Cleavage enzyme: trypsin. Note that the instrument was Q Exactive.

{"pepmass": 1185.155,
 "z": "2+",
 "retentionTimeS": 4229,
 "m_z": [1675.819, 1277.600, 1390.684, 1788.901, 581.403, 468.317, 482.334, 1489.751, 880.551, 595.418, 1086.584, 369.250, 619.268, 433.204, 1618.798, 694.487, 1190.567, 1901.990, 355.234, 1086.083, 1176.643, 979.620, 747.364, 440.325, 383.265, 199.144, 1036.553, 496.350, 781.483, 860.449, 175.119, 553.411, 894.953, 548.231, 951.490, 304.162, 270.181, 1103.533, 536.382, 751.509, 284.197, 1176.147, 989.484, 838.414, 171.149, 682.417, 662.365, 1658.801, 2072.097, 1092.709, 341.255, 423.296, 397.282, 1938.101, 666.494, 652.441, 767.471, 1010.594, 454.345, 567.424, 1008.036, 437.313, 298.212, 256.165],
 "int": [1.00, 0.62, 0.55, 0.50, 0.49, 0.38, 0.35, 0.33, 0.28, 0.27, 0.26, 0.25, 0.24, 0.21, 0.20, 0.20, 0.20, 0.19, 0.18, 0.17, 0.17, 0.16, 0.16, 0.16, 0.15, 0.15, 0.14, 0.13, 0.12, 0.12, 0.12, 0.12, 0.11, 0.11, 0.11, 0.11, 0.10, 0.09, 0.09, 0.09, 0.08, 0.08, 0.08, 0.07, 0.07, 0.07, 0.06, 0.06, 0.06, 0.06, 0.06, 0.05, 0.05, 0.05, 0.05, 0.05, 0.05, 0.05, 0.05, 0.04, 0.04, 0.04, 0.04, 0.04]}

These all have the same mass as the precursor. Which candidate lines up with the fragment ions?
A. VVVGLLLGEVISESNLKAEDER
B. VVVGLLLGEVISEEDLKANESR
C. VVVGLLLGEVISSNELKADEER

C
How many b and y ions does each candidate match? 31 for A, 26 for B and 34 for C.

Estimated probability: 99%
Ions assigned:
- 1675.819: y15+
- 1277.600: y11+
- 1390.684: y12+
- 1788.901: y16+
- 581.403: b6+
- 468.317: b5+
- 1489.751: y13+
- 880.551: b9+
- 1086.584: y20++ isotope
- 369.250: internal VVGL
- 619.268: y5+
- 433.204: y3+
- 1618.798: y14+
- 694.487: b7+
- 1190.567: y10+
- 1901.990: y17+
- 355.234: b4+
- 1086.083: y20++
- 1176.643: p-NH3++
- 979.620: b10+
- 747.364: y6+
- 440.325: a5+
- 383.265: internal VGLL
- 199.144: b2+
- 1036.553: y19++
- 860.449: y7+
- 175.119: y1+
- 553.411: a6+
- 894.953: y16++
- 548.231: y4+
- 951.490: y17++
- 304.162: y2+
- 270.181: internal VGL
- 1103.533: y9+
- 751.509: b8+
- 284.197: internal GLL
- 1176.147: p-H2O++
- 989.484: y8+
- 838.414: y15++
- 171.149: a2+
- 1658.801: y15-NH3+
- 2072.097: y19+
- 1092.709: b11+
- 397.282: internal GLLL
- 666.494: a7+
- 1008.036: y18++
- 298.212: b3+
- 256.165: internal VVG